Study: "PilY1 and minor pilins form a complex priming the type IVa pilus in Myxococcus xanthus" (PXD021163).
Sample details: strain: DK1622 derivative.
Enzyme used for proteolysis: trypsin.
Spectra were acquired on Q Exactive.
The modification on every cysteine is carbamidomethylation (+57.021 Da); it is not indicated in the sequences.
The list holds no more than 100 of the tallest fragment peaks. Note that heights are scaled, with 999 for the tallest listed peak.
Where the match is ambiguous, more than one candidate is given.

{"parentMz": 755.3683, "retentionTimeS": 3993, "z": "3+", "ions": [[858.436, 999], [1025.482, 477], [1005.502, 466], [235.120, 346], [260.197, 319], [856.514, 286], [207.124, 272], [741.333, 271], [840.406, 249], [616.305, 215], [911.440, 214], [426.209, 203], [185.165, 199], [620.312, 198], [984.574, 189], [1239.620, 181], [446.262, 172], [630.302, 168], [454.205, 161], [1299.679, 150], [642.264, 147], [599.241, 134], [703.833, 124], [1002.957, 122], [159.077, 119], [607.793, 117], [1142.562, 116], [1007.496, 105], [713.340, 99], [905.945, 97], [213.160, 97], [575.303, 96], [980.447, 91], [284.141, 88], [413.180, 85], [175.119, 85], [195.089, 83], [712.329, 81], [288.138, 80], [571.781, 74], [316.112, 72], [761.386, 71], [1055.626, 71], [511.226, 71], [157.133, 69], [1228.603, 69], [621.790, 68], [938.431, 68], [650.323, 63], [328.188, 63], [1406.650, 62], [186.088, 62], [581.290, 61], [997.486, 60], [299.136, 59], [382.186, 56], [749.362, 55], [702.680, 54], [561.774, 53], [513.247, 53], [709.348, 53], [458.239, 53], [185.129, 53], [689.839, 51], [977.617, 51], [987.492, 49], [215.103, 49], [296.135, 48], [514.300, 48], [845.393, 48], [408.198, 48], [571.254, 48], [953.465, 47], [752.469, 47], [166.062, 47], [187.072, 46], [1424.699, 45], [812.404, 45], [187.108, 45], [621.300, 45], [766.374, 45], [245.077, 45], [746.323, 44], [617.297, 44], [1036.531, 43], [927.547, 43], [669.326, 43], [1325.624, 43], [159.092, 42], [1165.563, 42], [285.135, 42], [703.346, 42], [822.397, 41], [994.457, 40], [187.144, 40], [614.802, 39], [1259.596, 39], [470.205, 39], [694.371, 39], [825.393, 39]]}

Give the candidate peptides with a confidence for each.
SATGHGMVVANPHFPWEGELK (confidence 0.99)

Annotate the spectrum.
y2 +LK 260.197, y4 +GE 446.262, y5 +E 575.303, y6 +W 761.386, y7 +P 858.436, y8 +F 1005.502, y9 +H 1142.562, y9^2 571.781, y10 +P 1239.620, y10^2 620.312, y12 +AN 1424.699, y16^2 905.945, y19^3 +TGH 702.680, b2 +SA 159.077, b5 +TGH 454.205, b6 +G 511.226, b7 +M 642.264, b8 +V 741.333, b9 +V 840.406, b10 +A 911.440, b11 +N 1025.482, b11^2 513.247, b12^2 +P 561.774, b13 +H 1259.596, b13^2 630.302, b14 +F 1406.650, b14^2 703.833, b16^2 +PW 845.393, b18^2 +EG 938.431, b19^2 +E 1002.957, y8-18 987.492, b4-18 299.136, b9-18 822.397, b13-18^2 621.300, b13-17^2 621.790, b19-17^2 994.457, a5 426.209, a8 713.340, a9 812.404, a11 997.486, precursor-18^3 749.362, AN internal 186.088, EG internal 187.072, GH internal 195.089, PH-28 internal 207.124, PH internal 235.120, PW internal 284.141, HF internal 285.135, GMV internal 288.138, TGH internal 296.135, EGE internal 316.112, PHF internal 382.186, PWE internal 413.180, PWEG internal 470.205, PWEGEL internal 712.329, imm W 159.092